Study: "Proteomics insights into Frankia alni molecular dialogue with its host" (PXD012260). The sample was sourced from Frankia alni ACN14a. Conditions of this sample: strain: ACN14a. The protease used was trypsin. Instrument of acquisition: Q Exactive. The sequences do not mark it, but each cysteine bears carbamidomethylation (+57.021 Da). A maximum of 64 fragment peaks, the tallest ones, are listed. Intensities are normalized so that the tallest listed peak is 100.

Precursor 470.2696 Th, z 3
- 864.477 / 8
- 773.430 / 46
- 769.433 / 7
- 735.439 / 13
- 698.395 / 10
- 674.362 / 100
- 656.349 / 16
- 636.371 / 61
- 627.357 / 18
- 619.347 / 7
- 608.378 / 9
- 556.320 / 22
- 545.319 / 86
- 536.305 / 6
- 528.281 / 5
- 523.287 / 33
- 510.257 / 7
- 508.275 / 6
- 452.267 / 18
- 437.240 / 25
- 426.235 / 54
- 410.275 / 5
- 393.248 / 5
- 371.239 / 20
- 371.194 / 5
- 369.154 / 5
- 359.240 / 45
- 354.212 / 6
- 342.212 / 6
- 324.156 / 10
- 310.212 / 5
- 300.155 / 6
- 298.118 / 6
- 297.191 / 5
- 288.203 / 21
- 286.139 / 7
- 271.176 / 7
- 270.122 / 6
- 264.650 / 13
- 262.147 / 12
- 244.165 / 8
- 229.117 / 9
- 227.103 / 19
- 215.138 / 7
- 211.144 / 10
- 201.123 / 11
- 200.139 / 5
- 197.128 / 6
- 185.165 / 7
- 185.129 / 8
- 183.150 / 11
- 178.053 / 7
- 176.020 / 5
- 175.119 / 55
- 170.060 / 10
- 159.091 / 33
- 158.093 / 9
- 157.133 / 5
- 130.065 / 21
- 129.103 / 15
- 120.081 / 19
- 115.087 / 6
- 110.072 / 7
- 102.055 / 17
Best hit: KAPEPLVEWALR (prob. 99%)
PTMs: none
Elemental formula: C66H105N17O17
Share of listed intensity explained: 74%
Bond coverage: 10 of 11
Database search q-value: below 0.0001
Protein's organism: Frankia alni
Order not shown by the fragments: K1-A2
Fragment annotation:
- 864.477 / 8 = b8+
- 773.430 / 46 = y6+
- 769.433 / 7 = unassigned
- 735.439 / 13 = b7+
- 698.395 / 10 = unassigned
- 674.362 / 100 = y5+
- 656.349 / 16 = y5-H2O+
- 636.371 / 61 = b6+
- 627.357 / 18 = unassigned
- 619.347 / 7 = b6-NH3+
- 608.378 / 9 = a6+
- 556.320 / 22 = unassigned
- 545.319 / 86 = y4+
- 536.305 / 6 = int PEPLV
- 528.281 / 5 = int LVEW
- 523.287 / 33 = b5+
- 510.257 / 7 = unassigned
- 508.275 / 6 = unassigned
- 452.267 / 18 = unassigned
- 437.240 / 25 = int PEPL
- 426.235 / 54 = b4+
- 410.275 / 5 = unassigned
- 393.248 / 5 = unassigned
- 371.239 / 20 = unassigned
- 371.194 / 5 = unassigned
- 369.154 / 5 = unassigned
- 359.240 / 45 = y3+
- 354.212 / 6 = unassigned
- 342.212 / 6 = y3-NH3+
- 324.156 / 10 = int PEP
- 310.212 / 5 = int PLV
- 300.155 / 6 = unassigned
- 298.118 / 6 = unassigned
- 297.191 / 5 = b3+
- 288.203 / 21 = y2+
- 286.139 / 7 = unassigned
- 271.176 / 7 = y2-NH3+
- 270.122 / 6 = unassigned
- 264.650 / 13 = y4-NH3++
- 262.147 / 12 = b5++
- 244.165 / 8 = unassigned
- 229.117 / 9 = int VE
- 227.103 / 19 = int PE
- 215.138 / 7 = unassigned
- 211.144 / 10 = int PL
- 201.123 / 11 = int VE-CO
- 200.139 / 5 = b2+
- 197.128 / 6 = unassigned
- 185.165 / 7 = unassigned
- 185.129 / 8 = int AL
- 183.150 / 11 = int PL-CO
- 178.053 / 7 = unassigned
- 176.020 / 5 = unassigned
- 175.119 / 55 = y1+
- 170.060 / 10 = unassigned
- 159.091 / 33 = immonium W
- 158.093 / 9 = y1-NH3+
- 157.133 / 5 = int AL-CO
- 130.065 / 21 = unassigned
- 129.103 / 15 = unassigned
- 120.081 / 19 = unassigned
- 115.087 / 6 = unassigned
- 110.072 / 7 = unassigned
- 102.055 / 17 = immonium E